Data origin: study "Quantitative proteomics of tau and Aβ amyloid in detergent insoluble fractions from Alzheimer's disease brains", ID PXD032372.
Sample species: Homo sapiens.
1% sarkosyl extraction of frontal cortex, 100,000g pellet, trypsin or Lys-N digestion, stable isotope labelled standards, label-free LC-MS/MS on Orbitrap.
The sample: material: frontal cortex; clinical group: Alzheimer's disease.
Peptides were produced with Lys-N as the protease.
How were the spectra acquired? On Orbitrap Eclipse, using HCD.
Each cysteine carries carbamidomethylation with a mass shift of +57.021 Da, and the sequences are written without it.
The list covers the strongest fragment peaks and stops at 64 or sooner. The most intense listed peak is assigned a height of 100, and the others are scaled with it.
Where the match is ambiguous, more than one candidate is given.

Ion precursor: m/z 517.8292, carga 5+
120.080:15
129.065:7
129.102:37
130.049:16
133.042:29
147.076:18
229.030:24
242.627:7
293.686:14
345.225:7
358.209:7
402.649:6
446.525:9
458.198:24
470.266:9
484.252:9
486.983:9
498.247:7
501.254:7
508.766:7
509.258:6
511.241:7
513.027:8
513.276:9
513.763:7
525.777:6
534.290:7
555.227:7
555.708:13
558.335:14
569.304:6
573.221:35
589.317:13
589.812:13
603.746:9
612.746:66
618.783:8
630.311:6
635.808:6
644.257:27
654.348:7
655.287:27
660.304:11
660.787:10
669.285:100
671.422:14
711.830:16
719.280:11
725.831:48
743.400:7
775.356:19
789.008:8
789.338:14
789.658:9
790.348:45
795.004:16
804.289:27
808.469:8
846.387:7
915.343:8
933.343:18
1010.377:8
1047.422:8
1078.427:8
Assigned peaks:
- y7, 775.356
- y8, 846.387
- b7++, 458.198
- b9++, 555.227
- b10++, 612.746
- b11++, 669.285
- b11+++, 446.525
- b12++, 725.831
- b13++, 790.348
- b20+++, 795.004
- b10-H2O++, 603.746
- b11-NH3++, 660.787
- imm(C(cam)), 133.042
First choice: KVHTECCHGDLLECADDRADLA
Conf.: high, 90%
Modifications: only the fixed ones
Monoisotopic mass: 2584.1105 Da
Explained intensity: 39%
Cleavages seen: 9 of 21
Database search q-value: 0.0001
From protein: Albumin (ALB, P02768)
Location: 264-285
Species: Homo sapiens
Probably mixed in: KRSELEEQQMHLNVGLR, 4+, precursor 517.52. Ions: y3 345.225, y5 558.335, b6 743.400, y7 808.469